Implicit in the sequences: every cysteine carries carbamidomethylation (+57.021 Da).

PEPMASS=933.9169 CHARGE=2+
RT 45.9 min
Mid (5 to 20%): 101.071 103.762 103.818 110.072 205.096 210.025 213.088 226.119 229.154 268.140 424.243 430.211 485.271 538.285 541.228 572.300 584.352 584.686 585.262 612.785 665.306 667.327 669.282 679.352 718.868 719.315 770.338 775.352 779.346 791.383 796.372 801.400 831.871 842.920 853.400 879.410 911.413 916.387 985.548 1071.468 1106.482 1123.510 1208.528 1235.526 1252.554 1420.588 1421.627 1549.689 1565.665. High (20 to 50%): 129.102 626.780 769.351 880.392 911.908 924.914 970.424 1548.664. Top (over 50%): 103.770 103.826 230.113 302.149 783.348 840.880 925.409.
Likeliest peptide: [Gln->pyro-Glu]-QRRNEETPEEGQQPW
Confidence: 0.99
Modified residues: cyclisation to pyroglutamate on the N-terminus; Mass error: -5.4 ppm; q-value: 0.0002; Precursor neutral mass: 1865.819 Da
Marked peaks: immonium Q 101.071, y1 205.096, internal QP 226.119, b2 268.140, y2 302.149, b3 424.243, y3 430.211, b4 538.285, b10^2 626.780, b5 667.327, internal PEEGQQ 669.282, b12^2 719.315, b6-NH3 779.346, b13^2 783.348, b6 796.372, b14^2 831.871, b7-H2O 879.410, b7-NH3 880.392, precursor-H2O^2 924.914, precursor-NH3^2 925.409, y8 970.424, y9 1071.468, b9-NH3 1106.482, b9 1123.510, b10-NH3 1235.526, b10 1252.554, b12-NH3 1420.588, b13-NH3 1548.664, b13 1565.665

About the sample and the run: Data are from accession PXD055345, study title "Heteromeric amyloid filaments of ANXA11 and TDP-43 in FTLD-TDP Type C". Taxon: Homo sapiens. Recorded for this sample: material: prefrontal cortex, sarkosyl-insoluble filament extract; clinical group: FTLD-TDP type C; extract: sarkosyl-insoluble, chymotrypsin digest; fraction: 1. Digestion of the proteins employed chymotrypsin. Mass spectrometer: Q Exactive Plus. Fragmentation method: HCD.